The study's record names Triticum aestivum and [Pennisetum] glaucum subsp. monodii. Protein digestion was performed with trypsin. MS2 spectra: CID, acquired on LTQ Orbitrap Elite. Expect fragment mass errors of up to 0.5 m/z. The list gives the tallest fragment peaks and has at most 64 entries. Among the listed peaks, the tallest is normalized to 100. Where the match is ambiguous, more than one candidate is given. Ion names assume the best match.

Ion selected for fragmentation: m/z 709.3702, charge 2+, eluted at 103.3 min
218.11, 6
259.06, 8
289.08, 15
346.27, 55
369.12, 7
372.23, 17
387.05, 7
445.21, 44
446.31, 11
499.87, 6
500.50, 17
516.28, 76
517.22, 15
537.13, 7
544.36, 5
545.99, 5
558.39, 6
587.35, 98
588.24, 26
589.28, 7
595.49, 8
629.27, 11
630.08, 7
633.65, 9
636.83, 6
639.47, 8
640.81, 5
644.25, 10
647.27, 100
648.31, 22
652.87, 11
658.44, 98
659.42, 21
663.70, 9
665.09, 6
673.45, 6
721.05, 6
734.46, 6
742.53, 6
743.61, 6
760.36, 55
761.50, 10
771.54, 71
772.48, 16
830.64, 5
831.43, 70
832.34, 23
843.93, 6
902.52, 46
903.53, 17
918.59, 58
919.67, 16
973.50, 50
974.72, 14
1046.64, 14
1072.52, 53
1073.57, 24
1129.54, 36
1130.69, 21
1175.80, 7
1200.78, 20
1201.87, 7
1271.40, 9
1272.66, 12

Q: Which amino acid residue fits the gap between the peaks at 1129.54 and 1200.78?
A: Observed difference: 71.24. Matching residue: alanine (A). Residue mass: 71.04.

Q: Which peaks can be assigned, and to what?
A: y2+ = 218.11, y4+ = 346.27, b3+ = 372.23, y5+ = 445.21, y5+ isotope = 446.31, y6+ = 516.28, y6+ isotope = 517.22, y7+ = 587.35, y7+ isotope = 588.24, b5-H2O+ = 629.27, b5+ = 647.27, b5+ isotope = 648.31, y13++ = 652.87, y8+ = 658.44, y8+ isotope = 659.42, b6+ = 760.36, b6+ isotope = 761.50, y9+ = 771.54, y9+ isotope = 772.48, b7+ = 831.43, b7+ isotope = 832.34, b8+ = 902.52, b8+ isotope = 903.53, y10+ = 918.59, y10+ isotope = 919.67, b9+ = 973.50, y11+ = 1046.64, b10+ = 1072.52, b10+ isotope = 1073.57, b11+ = 1129.54, b11+ isotope = 1130.69, y12+ = 1175.80, b12+ = 1200.78, b12+ isotope = 1201.87

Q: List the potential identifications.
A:
- (+42.01)-AEEQFLAAAVGAAK, confident

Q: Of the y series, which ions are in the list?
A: y2, y4, y5, y6, y7, y8, y9, y10, y11, y12 and y13.